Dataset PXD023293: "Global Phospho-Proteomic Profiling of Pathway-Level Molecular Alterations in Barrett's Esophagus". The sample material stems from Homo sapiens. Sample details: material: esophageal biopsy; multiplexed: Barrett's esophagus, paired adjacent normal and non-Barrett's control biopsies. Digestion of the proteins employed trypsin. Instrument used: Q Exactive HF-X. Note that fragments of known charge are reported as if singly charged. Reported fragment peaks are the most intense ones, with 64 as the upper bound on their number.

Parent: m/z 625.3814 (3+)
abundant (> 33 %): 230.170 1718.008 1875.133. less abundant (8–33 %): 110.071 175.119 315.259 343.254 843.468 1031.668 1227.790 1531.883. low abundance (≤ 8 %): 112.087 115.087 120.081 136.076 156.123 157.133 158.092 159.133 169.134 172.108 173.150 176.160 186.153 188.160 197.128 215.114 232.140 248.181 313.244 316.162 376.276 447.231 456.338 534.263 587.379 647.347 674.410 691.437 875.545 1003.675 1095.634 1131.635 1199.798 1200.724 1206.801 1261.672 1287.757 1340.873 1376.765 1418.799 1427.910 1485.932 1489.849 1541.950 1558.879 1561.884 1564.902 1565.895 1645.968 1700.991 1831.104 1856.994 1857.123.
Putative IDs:
* (+229.16)-ILMSK(+229.16)PVLSGGTGR (prob. 99%)
PTMs: a TMT 6/10/11-plex tag on the N-terminus and a TMT 6/10/11-plex tag on K5 | Molecular formula: C77[13C]8H150N20[15N]2O22S | Theoretical neutral mass: 1873.1225 Da | Error: -0.1 ppm | Explained intensity: 44% | Cleavages seen: 11 of 13 | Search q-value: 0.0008 | Protein's organism: Homo sapiens | Residues the ladder does not order: P6-V7
Assigned peaks: 230.170 tag ion | 843.468 y9 | 1031.668 b5 | 1531.883 y13 | 343.254 b1 | 315.259 a1 | 1227.790 b7 | 175.119 y1 | 1287.757 y11 | 456.338 b2 | 1418.799 y12 | 1003.675 a5 | 1340.873 b8 | 647.347 y7 | 158.092 y1-NH3 | 534.263 y6 | 1199.798 a7 | 587.379 b3 | 1541.950 b11 | 112.087 immonium R-NH3 | 674.410 b4 | 215.114 y2-NH3 | 447.231 y5 | 1427.910 b9 | 232.140 y2 | 1200.724 y10 | 316.162 y3-NH3